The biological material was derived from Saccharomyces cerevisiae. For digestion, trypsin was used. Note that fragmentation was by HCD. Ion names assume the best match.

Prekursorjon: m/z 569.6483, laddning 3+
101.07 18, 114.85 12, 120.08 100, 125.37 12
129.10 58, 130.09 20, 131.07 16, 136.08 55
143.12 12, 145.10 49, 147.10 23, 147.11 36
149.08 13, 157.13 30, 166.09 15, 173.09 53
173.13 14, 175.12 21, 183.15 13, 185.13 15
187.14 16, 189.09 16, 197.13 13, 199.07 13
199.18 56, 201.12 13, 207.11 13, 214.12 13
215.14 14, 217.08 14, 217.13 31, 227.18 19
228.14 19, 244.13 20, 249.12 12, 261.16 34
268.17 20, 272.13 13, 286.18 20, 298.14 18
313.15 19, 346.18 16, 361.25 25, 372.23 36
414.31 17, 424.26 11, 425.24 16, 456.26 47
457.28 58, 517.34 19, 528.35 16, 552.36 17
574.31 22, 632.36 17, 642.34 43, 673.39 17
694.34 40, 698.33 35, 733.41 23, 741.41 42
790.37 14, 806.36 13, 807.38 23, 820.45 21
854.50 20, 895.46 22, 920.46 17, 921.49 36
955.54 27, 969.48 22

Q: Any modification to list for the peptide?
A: No reportable modification.

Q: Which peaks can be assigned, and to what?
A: 120.08 -> imm. F, 129.10 -> y1-H2O, 199.18 -> a2, 147.11 -> y1, 921.49 -> y9, 361.25 -> y3, 733.41 -> y7, 574.31 -> y11-H2O++, 820.45 -> y8, 130.09 -> y1-NH3, 517.34 -> y5, 227.18 -> b2, 632.36 -> y6, 346.18 -> int(PFT), 425.24 -> b4-H2O, 272.13 -> int(DGV)

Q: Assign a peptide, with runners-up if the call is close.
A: IIDTVPFTSTDGVLTK (prob. 0.99)

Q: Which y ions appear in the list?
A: y1, y3, y5, y6, y7, y8 and y9.

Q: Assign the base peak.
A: The m/z 120.08 peak is imm. F, meaning the immonium ion of phenylalanine.

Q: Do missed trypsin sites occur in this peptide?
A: No.